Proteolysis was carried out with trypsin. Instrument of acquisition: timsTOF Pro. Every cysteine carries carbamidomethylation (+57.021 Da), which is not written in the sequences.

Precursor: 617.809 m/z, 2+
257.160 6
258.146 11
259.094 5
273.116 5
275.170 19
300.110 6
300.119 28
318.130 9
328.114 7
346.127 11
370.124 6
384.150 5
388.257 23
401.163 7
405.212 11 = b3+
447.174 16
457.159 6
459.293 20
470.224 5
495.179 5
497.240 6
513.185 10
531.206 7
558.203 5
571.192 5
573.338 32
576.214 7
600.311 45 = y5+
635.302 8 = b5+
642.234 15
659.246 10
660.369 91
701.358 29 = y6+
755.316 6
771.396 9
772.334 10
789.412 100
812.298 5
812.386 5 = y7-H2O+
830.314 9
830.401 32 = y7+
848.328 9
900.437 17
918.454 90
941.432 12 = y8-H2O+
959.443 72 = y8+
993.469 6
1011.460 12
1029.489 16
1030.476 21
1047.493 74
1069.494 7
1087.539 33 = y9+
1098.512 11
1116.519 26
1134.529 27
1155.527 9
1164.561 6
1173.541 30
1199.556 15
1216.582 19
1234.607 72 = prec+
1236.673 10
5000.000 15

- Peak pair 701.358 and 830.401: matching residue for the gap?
  Observed 129.043, residue mass 129.043, matched to glutamate (E).

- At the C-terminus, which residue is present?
  Arginine (R).

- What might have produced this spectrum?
  FKEETPAEQR [confident]
Probably co-isolated: TSEEESNALQK (2+), giving 275.170 [y2+], 318.130 [b3+], 388.257 [y3+], 447.174 [b4+], 459.293 [y4+], 573.338 [y5+], 576.214 [b5+], 660.369 [y6+], 789.412 [y7+], 848.328 [b8+], 918.454 [y8+], 1047.493 [y9+], 1134.529 [y10+]